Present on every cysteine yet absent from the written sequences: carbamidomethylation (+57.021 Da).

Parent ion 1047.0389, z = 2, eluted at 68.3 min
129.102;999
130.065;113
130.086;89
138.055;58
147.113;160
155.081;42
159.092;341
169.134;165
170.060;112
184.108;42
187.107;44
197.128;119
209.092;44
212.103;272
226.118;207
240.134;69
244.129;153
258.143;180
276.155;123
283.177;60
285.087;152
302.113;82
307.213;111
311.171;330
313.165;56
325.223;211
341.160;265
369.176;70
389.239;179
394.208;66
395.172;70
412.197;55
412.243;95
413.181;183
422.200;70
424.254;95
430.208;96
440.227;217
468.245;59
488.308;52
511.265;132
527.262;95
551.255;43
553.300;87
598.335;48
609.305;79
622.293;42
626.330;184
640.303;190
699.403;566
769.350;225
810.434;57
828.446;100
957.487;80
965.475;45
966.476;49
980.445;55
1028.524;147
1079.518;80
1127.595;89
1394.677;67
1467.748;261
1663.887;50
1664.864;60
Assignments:
y1-H2O 129.10
y1-NH3 130.09
y1 147.11
imm W 159.09
y2-H2O 258.14
y2 276.16
b2 302.11
internal PNV 311.17
internal KPV 325.22
internal PGW 341.16
y3 389.24
b3-H2O 412.20
b3-NH3 413.18
internal PNVI 424.25
b3 430.21
internal VPGW 440.23
y4 488.31
internal PGWVA 511.27
b4 527.26
internal PNVIE 553.30
a5 598.34
b5-NH3 609.31
b5 626.33
y6 699.40
y7-H2O 810.43
y7 828.45
y8 957.49
b17-NH3²⁺ 965.48
b8 966.48
y9 1028.52
y10 1127.60
b12 1394.68
y13 1467.75
Rank 1: WDKPVPGWVAEEPNVIEK (confident, 99%)
Calculated monoisotopic mass: 2092.0629 Da | Bond coverage: 13 of 17 | From protein: Lipoprotein (TDE_0731, Q73PR5) | Location: 48-65

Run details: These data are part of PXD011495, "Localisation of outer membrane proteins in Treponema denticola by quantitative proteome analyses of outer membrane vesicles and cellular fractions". Material from Treponema denticola ATCC 35405 was analysed. Proteins were proteolysed with trypsin. Acquisition instrument: Q Exactive.